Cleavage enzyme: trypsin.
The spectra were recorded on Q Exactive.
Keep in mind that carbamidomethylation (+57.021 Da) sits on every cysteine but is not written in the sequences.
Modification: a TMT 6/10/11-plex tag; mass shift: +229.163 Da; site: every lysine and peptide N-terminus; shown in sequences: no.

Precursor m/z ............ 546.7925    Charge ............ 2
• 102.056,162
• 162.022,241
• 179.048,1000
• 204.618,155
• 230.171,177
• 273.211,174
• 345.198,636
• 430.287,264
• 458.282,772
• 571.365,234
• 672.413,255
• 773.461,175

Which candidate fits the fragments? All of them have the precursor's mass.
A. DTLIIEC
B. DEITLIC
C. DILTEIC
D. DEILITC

Answer: C (DILTEIC).

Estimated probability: 99%
Annotation: 102.056 = Imm-E, 179.048 = y1, 230.171 = whole tag, 345.198 = b1, 430.287 = a2, 458.282 = b2, 571.365 = b3, 672.413 = b4